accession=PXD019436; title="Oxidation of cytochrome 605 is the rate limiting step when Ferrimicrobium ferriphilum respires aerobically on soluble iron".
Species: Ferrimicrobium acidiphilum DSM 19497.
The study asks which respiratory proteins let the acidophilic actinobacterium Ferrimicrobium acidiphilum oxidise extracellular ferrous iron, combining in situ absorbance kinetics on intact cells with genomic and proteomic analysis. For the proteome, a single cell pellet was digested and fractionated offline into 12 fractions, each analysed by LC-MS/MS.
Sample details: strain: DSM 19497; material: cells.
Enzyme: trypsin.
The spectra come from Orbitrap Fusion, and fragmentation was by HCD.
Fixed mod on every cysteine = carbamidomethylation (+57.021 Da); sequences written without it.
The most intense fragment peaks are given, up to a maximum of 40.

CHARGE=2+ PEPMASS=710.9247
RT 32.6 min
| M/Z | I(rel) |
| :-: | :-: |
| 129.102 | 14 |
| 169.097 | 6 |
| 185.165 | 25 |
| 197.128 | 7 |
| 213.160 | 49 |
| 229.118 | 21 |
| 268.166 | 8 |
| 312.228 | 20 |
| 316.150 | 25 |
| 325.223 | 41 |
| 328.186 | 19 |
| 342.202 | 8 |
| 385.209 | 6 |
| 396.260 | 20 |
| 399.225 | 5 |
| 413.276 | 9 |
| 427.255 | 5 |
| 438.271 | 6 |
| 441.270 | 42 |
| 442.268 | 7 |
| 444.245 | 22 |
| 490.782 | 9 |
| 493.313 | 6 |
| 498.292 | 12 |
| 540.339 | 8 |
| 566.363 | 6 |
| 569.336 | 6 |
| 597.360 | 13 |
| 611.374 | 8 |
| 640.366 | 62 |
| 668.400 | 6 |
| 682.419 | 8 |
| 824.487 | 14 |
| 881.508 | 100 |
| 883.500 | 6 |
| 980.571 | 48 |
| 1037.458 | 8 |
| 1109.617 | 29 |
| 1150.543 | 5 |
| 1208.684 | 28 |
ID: LVVEVGIAPVKPAE (prob. 99%)
Modifications: none
Chemical formula: C66H113N15O19
Theoretical neutral mass: 1419.8337 Da
Precursor error: +0.8 ppm
Matched intensity: 85%
Cleavages seen: 8 of 13
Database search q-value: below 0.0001
From protein: Phage tail sheath protein (FEAC_28460, A0A0D8FR14)
Protein's organism: Ferrimicrobium acidiphilum
Observed mass: 1419.835 Da
Annotated peaks:
881.508	y9
640.366	y6
213.160	b2
980.571	y10
441.270	b4
325.223	internal PVK
1109.617	y11
1208.684	y12
316.150	y3
185.165	a2
444.245	y4
229.118	internal VE
312.228	b3
396.260	internal APVK
328.186	internal VVE
824.487	y8
597.360	b6
413.276	a4
268.166	internal APV
540.339	b5
197.128	internal PV
385.209	internal VEVG
169.097	internal AP
493.313	internal PVKPA
427.255	internal VVEV
399.225	internal EVGI